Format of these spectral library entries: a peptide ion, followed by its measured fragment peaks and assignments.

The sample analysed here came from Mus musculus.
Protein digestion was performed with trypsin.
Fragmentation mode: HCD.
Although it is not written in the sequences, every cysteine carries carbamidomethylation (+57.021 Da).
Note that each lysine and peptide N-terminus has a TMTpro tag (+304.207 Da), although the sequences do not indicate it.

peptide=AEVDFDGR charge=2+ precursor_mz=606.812
(120.081;6) Imm-F
(158.092;8) y1-NH3+
(172.108;2)
(173.092;1)
(175.119;8) y1+
(198.087;1)
(215.114;7) y2-NH3+
(230.170;4)
(232.140;100) y2+
(232.177;1)
(233.180;2)
(235.107;1) internal DF-CO
(263.102;2) internal DF
(305.214;2) tag ion
(312.130;1)
(330.141;3) y3-NH3+
(347.167;2) y3+
(348.256;1) a1+
(376.251;6) b1+
(387.198;2)
(451.321;1)
(477.210;2) y4-NH3+
(477.299;1) a2+
(494.235;33) y4+
(505.294;10) b2+
(576.783;2)
(597.806;4) parent-H2O++
(604.362;7) b3+
(609.261;2) y5+
(708.330;8) y6+
(719.389;38) b4+
(825.434;2)
(826.434;2)
(837.373;4) y7+
(838.463;1) a5+
(866.457;5) b5+
(908.409;3)
(980.443;2)
(981.484;49) b6+
(983.453;5)
(1034.458;6)
(1037.465;3)
(1038.490;3)
(1039.473;3)
(1050.483;6)
(1051.480;31)
(1052.480;48)
(1054.490;17)
(1055.490;24)
(1057.498;29)
(1080.477;2)
(1081.479;3)
(1084.488;2)
Match confidence: 99%

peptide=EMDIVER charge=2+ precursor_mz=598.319
(155.081;3)
(158.092;6) y1-NH3+
(159.091;71)
(170.060;5)
(175.119;51) y1+
(183.076;3)
(187.086;9)
(201.087;30)
(201.123;2)
(230.129;3)
(230.170;5)
(233.179;3)
(258.123;4)
(269.124;6)
(287.135;7) y2-NH3+
(299.102;6)
(304.161;5) y2+
(316.129;5)
(352.183;2)
(368.193;3)
(386.203;5) y3-NH3+
(388.151;3)
(403.229;2) y3+
(406.262;3) a1+
(434.257;13) b1+
(451.319;5)
(491.279;4)
(516.314;67) y4+
(574.315;5)
(589.314;5) parent-H2O++
(591.323;5)
(592.324;6)
(680.324;64) b3+
(693.374;2)
(720.365;16)
(721.368;39)
(762.380;19) y6+
(764.411;4)
(774.394;3)
(791.402;27)
(792.404;68)
(891.420;4)
(892.477;23) b5+
(949.485;3)
(950.486;5)
(963.455;6)
(966.469;5)
(977.472;6)
(978.480;12)
(1016.475;3)
(1017.469;7)
(1020.475;4)
(1021.520;20) b6+
(1022.484;4)
(1023.490;5)
(1033.498;6)
(1034.494;53)
(1035.493;100)
(1038.503;37)
(1040.510;70)
(1063.491;5)
(1064.495;7)
(1066.499;5)
(1068.505;5)
Match confidence: 95%

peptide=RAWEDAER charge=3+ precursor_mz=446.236
(158.092;20) y1-NH3+
(159.091;36) Imm-W
(168.113;5)
(170.060;5)
(175.119;100) y1+
(183.113;3)
(187.086;7)
(201.087;4) internal AE
(212.103;4)
(227.102;3)
(231.161;10) b1++
(252.682;4)
(253.121;12)
(269.124;7)
(287.135;5) y2-NH3+
(304.161;4) y2+
(321.209;4)
(337.209;14)
(340.161;5)
(375.198;82) y3+
(410.244;4)
(424.241;9) b4++
(433.246;3)
(440.233;7) parent-H2O+++
(444.290;11)
(481.755;71) b5++
(487.332;4)
(490.225;36) y4+
(515.327;23) b2-NH3+
(517.273;22) b6++
(567.797;17)
(579.270;5)
(579.769;11)
(581.796;34) b7++
(582.778;12)
(587.783;26)
(588.282;67)
(590.286;26)
(590.789;44)
(591.291;61)
(601.257;11) y5-H2O+
(601.780;5)
(602.282;8)
(602.779;10)
(604.285;6)
(604.787;8)
(606.290;7)
(619.268;35) y5+
(639.431;3)
(652.319;9)
(701.404;10) b3-NH3+
(800.368;3)
(801.366;11)
(805.343;19) y6+
(806.376;6)
(807.383;10)
(808.382;10)
(829.357;4)
(876.383;36) y7+
(973.449;4)
(1001.445;6)
(1006.461;4)
(1007.460;4)
(1008.462;7)
Match confidence: 99%

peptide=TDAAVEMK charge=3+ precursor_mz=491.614
(143.118;2) internal AV-CO
(147.076;1)
(150.058;3)
(154.097;2)
(167.081;10)
(171.113;1) internal AV
(173.092;1)
(185.092;2)
(201.123;5) internal VE-CO
(215.085;3)
(221.095;2)
(226.164;2) y1++
(229.118;6) internal VE
(230.170;3)
(233.095;2)
(233.180;1)
(243.080;2)
(244.129;6)
(291.684;3) y2++
(296.667;1)
(305.214;4) tag ion
(332.186;2)
(372.222;2)
(388.288;2)
(406.262;2) b1+
(419.258;2)
(450.317;3)
(451.320;53) y1+
(521.289;13) b2+
(547.316;6)
(564.328;1) a3+
(580.363;1)
(581.357;2)
(582.361;40) y2+
(591.323;1)
(592.326;33) b3+
(626.347;3)
(635.369;7) a4+
(660.399;2)
(662.360;4)
(663.363;100) b4+
(693.393;9) y3-H2O+
(710.399;1)
(711.402;28) y3+
(734.437;3) a5+
(739.431;3)
(743.436;1)
(761.446;2)
(762.432;23) b5+
(800.480;1)
(810.471;3) y4+
(863.479;1) a6+
(891.474;14) b6+
Match confidence: 99%